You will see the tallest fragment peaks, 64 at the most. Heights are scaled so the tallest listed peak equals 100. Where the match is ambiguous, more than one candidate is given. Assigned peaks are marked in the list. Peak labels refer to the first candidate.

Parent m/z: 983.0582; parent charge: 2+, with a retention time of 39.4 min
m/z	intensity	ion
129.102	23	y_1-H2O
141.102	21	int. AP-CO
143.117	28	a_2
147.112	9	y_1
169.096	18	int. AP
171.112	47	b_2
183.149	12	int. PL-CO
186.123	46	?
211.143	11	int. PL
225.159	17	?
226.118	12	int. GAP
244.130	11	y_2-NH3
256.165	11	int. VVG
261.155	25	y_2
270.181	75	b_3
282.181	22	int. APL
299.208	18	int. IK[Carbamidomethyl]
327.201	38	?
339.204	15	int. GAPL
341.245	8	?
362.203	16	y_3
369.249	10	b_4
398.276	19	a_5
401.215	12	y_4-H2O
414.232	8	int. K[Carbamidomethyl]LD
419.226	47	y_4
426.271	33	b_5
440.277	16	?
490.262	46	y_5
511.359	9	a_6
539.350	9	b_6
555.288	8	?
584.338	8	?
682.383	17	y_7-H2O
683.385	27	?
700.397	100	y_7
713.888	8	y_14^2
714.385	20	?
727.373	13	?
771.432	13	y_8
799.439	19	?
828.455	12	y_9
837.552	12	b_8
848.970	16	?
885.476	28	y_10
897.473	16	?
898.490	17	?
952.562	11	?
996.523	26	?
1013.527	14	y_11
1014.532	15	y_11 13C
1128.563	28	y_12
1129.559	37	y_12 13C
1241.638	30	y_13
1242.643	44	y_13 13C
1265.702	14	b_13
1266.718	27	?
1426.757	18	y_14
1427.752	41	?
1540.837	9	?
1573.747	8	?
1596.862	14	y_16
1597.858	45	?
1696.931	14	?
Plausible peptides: {"GIVVGIK[Carbamidomethyl]LDQGGAPLAGTNK": "high, 90%"}
Mods: carbamidomethylation on K7; Chemical formula: C86H149N25O27; Precursor error: -1.8 ppm; Explained intensity: 68%; From protein: Fructose-bisphosphate aldolase B (Aldob, Q91Y97); Position in protein: 102-121; Species: Mus musculus; Residues whose order the peaks leave open: G1-I2, P14-L15

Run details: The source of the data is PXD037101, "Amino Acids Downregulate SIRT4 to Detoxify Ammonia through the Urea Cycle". The biological source of the sample is Mus musculus. Recorded for this sample: material: liver; extract: carbamyl-lysine peptide immunoenrichment. Peptides were produced with trypsin as the protease. Spectra were acquired by HCD fragmentation; the instrument was Orbitrap Fusion Lumos.